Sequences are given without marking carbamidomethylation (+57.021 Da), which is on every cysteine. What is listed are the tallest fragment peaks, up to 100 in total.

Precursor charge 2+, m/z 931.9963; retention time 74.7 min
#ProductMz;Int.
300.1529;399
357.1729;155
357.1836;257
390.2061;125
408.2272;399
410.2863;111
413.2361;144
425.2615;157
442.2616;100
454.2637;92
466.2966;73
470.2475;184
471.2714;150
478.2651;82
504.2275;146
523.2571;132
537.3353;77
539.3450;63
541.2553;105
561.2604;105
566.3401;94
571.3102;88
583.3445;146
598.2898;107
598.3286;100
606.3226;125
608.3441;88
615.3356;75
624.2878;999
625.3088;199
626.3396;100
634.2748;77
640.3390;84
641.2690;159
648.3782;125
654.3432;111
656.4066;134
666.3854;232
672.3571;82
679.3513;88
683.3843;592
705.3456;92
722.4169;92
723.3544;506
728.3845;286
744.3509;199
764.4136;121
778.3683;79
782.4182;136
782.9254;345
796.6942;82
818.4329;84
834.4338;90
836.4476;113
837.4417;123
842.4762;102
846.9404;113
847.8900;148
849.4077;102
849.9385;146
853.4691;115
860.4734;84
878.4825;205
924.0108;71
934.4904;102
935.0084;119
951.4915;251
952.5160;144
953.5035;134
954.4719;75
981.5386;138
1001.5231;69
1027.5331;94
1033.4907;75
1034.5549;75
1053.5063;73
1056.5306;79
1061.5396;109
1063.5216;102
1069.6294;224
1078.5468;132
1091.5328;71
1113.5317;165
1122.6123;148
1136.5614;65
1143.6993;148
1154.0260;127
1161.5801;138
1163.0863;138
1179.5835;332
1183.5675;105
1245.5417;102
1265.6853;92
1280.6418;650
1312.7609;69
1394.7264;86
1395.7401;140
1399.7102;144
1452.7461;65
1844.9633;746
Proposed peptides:
1. GIELGLTTQNIVTDNFK: 0.99
Formula: C82H135N21O28
Monoisotopic mass: 1861.9785 Da
Precursor error: -0.3 ppm
Share of listed intensity explained: 32%
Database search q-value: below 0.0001
Source protein: TonB-linked outer membrane protein, SusC/RagA family (SAMN05444388_11091, A0A1M5SQC9)
Neutral mass: 1861.978 Da
Stretches of unproven order: G1-I2, G5-L6, Q9-N10, N15-K17
Fragment annotation:
408.2272: y3
523.2571: y4
624.2878: y5
723.3544: y6
836.4476: y7
1078.5468: y9
1179.5835: y10
1280.6418: y11
782.4182: y14^2+
846.9404: y15^2+
300.1529: b3
413.2361: b4
583.3445: b6
1027.5331: b10
705.3456: y6-H2O
818.4329: y7-H2O
1061.5396: y9-NH3
1161.5801: y10-H2O
666.3854: b7-H2O
1122.6123: b11-H2O

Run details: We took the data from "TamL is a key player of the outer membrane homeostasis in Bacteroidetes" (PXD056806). Sample organism: Flavobacterium johnsoniae. The sample: medium: CYE medium. Digestion was done with trypsin. These spectra were measured on timsTOF Pro.